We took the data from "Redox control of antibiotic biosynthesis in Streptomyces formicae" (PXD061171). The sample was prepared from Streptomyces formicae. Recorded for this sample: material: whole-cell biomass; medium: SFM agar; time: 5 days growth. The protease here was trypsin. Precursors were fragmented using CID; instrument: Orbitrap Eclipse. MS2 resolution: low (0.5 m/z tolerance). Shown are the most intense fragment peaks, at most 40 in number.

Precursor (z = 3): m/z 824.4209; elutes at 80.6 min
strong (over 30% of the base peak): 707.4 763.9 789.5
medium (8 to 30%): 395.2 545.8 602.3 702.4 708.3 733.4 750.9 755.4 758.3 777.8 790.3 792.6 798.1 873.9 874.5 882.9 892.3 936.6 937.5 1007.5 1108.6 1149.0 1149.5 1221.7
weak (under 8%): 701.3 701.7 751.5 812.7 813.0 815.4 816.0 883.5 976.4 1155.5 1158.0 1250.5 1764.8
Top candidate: (tmtpro)-ASNLVFATLDENGQPSQGYR
How sure: 90%
Modified residues: a TMTpro tag on the N-terminus | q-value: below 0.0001 | Protein match: Glutamate-1-semialdehyde aminotransferase (KY5_0147c, A0A291Q0Z0) | Residues: 363-382 | Species: Streptomyces formicae | Precursor neutral mass: 2470.241 Da
Explained peaks:
y6	707.4
b5	789.5
y6 M+1	708.3
b7	1007.5
b6	936.6
b8	1108.6
y3	395.2
b9	1221.7
b19++	1149.0
b14-H2O++	873.9
b5 M+1	790.3
b6 M+1	937.5
y8	892.3
b11++	733.4
y11	1250.5